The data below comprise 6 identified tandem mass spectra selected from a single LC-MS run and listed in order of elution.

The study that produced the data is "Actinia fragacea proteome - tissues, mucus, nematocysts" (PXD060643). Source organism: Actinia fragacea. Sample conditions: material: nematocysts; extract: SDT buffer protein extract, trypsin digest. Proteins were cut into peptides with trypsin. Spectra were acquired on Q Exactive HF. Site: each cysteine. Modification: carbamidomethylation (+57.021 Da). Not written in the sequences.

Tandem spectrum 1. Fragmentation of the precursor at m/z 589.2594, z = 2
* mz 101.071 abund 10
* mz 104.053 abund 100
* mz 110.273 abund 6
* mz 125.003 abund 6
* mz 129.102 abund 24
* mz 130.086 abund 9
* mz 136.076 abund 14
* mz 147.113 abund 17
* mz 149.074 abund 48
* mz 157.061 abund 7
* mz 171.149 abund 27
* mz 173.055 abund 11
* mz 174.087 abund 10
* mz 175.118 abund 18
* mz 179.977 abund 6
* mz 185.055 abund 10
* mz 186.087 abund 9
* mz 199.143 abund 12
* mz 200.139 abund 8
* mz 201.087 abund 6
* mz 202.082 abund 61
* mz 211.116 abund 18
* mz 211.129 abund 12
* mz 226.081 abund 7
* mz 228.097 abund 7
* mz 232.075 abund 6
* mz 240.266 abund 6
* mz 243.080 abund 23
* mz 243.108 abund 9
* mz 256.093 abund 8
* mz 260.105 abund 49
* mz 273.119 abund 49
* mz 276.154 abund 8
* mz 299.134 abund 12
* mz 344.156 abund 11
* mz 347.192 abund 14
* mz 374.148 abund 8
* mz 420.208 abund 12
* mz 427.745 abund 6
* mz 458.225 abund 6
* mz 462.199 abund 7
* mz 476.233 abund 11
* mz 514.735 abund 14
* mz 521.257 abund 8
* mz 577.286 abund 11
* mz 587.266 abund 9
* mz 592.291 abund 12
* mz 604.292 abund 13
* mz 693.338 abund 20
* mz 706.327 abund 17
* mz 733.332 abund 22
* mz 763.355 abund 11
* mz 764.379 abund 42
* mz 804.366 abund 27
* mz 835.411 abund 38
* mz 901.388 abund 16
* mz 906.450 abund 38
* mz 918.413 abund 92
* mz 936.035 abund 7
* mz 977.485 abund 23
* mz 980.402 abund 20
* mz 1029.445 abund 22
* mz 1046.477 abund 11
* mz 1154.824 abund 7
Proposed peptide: MQNAEQEAEK (0.99)
Mods: none
Formula: C46H76N14O20S
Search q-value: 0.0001
Residues whose order the peaks leave open: none
Peak annotations:
ion	m/z
M immonium	104.05
y8	918.41
b2	260.11
y7	804.37
y1-18	129.10
b2-17	243.08
y6	733.33
y9-17	1029.45
y1	147.11
y8-17	901.39
y3	347.19
y9-18^2+	514.74
y5	604.29
y4	476.23
y9	1046.48
Q immonium	101.07
y5-17	587.27
y1-17	130.09
b3	374.15
y2	276.15
y4-18	458.23

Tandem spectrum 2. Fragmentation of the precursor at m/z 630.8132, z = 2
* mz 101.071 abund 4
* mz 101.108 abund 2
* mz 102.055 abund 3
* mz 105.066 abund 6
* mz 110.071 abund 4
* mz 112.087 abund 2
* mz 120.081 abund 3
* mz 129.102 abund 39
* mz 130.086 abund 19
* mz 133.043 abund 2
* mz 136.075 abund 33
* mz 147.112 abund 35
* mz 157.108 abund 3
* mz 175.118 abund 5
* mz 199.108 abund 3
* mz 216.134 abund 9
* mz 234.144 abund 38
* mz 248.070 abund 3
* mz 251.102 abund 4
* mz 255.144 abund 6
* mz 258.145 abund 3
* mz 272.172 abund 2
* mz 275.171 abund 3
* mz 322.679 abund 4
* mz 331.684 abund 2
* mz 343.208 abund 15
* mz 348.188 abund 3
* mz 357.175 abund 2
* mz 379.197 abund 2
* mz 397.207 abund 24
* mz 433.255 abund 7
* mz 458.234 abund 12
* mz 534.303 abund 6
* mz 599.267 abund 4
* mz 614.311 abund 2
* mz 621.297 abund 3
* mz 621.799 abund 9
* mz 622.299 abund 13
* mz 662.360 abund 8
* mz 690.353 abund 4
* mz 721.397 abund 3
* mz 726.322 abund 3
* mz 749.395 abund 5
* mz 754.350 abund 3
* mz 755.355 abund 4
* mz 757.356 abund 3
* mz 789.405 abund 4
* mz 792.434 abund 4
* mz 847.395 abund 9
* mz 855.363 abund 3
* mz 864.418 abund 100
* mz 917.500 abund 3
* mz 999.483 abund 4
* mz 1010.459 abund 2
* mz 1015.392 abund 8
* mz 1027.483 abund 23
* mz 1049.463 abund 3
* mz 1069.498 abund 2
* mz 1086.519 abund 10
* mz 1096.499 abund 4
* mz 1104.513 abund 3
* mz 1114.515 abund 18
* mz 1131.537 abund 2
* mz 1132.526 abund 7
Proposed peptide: RLYTQSDYSK (0.99)
Mods: none
Formula: C55H85N15O19
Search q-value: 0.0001
Residues whose order the peaks leave open: L2-Y3
Peak annotations:
ion	m/z
b7	864.42
y1-18	129.10
y2	234.14
y1	147.11
Y immonium	136.08
y3	397.21
b8	1027.48
y1-17	130.09
b9	1114.52
p-17^2+	622.30
a9	1086.52
y2-18	216.13
b7-17	847.40
b5	662.36
b3	433.26
b4	534.30
b6	749.40
b9-18	1096.50
b5-18^2+	322.68
y5	599.27
Q immonium	101.07
int(YS)	251.10
a8	999.48
y9	1104.51
a6	721.40
y3-18	379.20
K immonium	101.11
R-17 immonium	112.09
b5^2+	331.68
b8-17	1010.46

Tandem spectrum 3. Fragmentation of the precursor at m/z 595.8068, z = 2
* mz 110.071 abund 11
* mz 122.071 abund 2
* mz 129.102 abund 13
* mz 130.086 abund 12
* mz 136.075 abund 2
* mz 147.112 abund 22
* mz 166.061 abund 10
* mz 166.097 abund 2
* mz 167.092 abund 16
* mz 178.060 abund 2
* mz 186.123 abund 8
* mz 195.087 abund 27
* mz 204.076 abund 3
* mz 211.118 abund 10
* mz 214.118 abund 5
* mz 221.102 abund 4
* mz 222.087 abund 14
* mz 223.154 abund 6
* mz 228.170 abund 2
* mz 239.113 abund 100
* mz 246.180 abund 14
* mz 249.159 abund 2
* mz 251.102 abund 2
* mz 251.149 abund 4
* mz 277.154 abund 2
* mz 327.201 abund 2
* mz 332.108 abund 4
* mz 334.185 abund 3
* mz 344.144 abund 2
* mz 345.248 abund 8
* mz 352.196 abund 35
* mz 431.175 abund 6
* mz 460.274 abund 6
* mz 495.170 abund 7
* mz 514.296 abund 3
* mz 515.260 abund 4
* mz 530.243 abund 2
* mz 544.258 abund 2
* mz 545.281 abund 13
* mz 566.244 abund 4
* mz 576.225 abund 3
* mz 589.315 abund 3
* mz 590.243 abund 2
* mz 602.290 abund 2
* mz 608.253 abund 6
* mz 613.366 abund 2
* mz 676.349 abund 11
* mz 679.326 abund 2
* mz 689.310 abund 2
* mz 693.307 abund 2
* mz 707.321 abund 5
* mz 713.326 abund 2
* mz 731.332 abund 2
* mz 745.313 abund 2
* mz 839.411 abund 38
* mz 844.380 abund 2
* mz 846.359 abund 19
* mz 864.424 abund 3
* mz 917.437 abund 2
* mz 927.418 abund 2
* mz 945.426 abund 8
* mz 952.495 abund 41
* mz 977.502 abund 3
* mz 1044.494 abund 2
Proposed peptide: THIYSEDVVK (0.99)
Mods: none
Formula: C53H83N13O18
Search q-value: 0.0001
Residues whose order the peaks leave open: none
Peak annotations:
ion	m/z
b2	239.11
y8	952.50
y7	839.41
b3	352.20
y1	147.11
b7	846.36
y2	246.18
y1-18	129.10
y9^2+	545.28
y1-17	130.09
y6	676.35
H immonium	110.07
a2	211.12
b8	945.43
y3	345.25
int(YSED)	495.17
y4	460.27
int(SEDV)	431.18
int(HI-28)	223.15
int(SED)	332.11
int(HI)	251.15
b4	515.26
b2-18	221.10
b3-18	334.19
y5	589.32
a8	917.44
int(IY)	277.15
b5	602.29
int(YS)	251.10
b9	1044.49
Y immonium	136.08
int(IY-28)	249.16
b6	731.33
int(EDV)	344.14
y2-18	228.17
b6-18	713.33
b8-18	927.42

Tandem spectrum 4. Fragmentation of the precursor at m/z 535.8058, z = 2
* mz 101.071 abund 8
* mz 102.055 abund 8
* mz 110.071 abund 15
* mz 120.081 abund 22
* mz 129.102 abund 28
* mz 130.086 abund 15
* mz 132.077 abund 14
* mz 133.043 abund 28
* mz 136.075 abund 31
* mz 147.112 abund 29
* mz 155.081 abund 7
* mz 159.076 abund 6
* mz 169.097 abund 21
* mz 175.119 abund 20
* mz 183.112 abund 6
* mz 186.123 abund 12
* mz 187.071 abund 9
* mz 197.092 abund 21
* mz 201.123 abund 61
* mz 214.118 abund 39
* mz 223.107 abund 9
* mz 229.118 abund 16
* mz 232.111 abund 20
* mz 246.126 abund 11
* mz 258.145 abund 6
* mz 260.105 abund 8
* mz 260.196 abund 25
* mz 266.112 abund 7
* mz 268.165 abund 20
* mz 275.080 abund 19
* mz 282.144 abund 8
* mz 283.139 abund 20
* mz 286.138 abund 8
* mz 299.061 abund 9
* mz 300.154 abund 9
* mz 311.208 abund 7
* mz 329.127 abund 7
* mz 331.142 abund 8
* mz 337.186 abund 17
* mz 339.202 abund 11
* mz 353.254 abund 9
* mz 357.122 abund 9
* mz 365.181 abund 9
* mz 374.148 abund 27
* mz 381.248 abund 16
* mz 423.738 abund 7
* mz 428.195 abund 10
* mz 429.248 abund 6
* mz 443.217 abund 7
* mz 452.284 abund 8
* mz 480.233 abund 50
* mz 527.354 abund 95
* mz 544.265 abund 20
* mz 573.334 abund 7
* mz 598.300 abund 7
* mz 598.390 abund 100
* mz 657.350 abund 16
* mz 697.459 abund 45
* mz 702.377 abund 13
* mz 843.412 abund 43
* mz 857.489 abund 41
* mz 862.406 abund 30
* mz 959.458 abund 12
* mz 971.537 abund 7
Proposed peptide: VNCVAPGIIK (0.99)
Mods: only the fixed ones
Formula: C47H83N13O13S
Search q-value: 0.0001
Residues whose order the peaks leave open: P6-I8
Peak annotations:
ion	m/z
y6	598.39
y5	527.35
y7	697.46
y8	857.49
b2	214.12
y1	147.11
y1-18	129.10
C(cam) immonium	133.04
b3	374.15
y2	260.20
b2-17	197.09
int(VAP)	268.17
int(PGII)	381.25
y1-17	130.09
a2	186.12
int(APGI)	339.20
int(CVAP)	428.20
b3-17	357.12
int(CVA)	331.14
y9	971.54
y8^2+	429.25
Probably co-isolated: DLGELTMHR [z=2] - y1 175.12, b2 229.12, b3 286.14, y3 443.22, y4 544.27, y5 657.35, y7 843.41

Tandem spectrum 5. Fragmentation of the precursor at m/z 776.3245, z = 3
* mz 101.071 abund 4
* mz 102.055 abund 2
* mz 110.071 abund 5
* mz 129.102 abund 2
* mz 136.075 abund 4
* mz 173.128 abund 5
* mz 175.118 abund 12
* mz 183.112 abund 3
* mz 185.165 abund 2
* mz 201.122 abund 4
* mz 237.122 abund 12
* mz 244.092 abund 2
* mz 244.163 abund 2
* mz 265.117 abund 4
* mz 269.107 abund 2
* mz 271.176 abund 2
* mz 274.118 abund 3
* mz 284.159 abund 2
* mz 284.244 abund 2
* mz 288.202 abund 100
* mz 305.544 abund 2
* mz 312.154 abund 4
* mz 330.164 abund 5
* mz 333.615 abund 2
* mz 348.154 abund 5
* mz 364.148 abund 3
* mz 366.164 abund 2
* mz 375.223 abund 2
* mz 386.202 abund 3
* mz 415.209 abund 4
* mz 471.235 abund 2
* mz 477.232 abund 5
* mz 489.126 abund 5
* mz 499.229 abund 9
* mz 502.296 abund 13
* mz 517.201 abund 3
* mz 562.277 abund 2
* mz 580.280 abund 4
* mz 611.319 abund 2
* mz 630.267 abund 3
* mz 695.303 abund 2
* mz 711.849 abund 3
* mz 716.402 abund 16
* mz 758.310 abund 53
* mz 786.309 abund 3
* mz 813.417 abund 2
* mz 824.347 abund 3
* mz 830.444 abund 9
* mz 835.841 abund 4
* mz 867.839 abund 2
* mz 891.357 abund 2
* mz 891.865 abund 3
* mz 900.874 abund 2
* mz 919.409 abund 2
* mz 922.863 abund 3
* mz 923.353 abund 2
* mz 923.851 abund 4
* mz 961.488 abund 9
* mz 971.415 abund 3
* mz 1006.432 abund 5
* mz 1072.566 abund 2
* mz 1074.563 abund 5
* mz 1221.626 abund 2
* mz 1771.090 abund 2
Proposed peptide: TYTVQYSM[+15.9949]DGGHFEDYQGGR (0.90)
Mods: oxidation on M8
Formula: C100H139N27O36S
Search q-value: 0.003
Residues whose order the peaks leave open: T1-Y2, V4-Q5, S7-H12, Y16-G19
Peak annotations:
ion	m/z
y1	175.12
a2	237.12
H immonium	110.07
y6^2+	348.15
y15-64^2+	835.84
Y immonium	136.08
y5	580.28
y16-17^2+ isotope	923.85
Q immonium	101.07
b2	265.12
y14^2+	786.31
y7	824.35
y16-18^2+	922.86
y8	971.42
y16-17^2+	923.35
y15^2+	867.84
E immonium	102.06
b3	366.16
y6	695.30

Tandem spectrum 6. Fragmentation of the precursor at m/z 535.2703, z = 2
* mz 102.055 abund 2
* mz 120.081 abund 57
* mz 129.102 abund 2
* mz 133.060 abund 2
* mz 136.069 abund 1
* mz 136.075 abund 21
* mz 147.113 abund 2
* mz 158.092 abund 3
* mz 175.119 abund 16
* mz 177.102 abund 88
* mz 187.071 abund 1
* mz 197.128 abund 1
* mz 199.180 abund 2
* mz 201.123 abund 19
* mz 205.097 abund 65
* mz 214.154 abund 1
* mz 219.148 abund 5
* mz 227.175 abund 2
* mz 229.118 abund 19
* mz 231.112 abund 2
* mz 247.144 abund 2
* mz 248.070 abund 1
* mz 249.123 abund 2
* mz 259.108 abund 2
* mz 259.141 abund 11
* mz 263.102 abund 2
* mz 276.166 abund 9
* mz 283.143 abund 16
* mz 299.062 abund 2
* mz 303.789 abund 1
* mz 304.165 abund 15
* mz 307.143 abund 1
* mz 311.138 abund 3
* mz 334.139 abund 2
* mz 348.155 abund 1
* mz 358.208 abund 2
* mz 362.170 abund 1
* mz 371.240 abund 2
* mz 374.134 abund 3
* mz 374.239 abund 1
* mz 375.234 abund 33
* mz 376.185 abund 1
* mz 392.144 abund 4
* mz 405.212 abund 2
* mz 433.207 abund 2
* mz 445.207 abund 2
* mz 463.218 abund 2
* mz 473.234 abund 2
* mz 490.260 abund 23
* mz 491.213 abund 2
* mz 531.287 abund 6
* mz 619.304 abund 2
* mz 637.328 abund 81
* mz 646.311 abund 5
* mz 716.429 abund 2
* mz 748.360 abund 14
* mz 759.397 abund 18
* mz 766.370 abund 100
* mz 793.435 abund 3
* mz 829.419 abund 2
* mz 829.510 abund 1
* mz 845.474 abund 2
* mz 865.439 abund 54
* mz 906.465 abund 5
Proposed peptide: GFVEFDVTR (0.99)
Mods: none
Formula: C49H72N12O15
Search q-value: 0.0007
Residues whose order the peaks leave open: G1-F2
Peak annotations:
ion	m/z
y6	766.37
a2	177.10
y5	637.33
b2	205.10
F immonium	120.08
y7	865.44
y3	375.23
y4	490.26
int(VT)	201.12
int(VE)	229.12
y1	175.12
b3	304.17
y6-18	748.36
y2-17	259.14
y2	276.17
int(FV-28)	219.15
int(EFD)	392.14
int(EFD-18)	374.13
y1-17	158.09
E immonium	102.06
int(FD)	263.10
b4	433.21
int(FV)	247.14
int(FDVT)	463.22
int(VEFD)	491.21
y3-17	358.21
y4-17	473.23
a4	405.21
int(FVE)	376.19
int(FDV)	362.17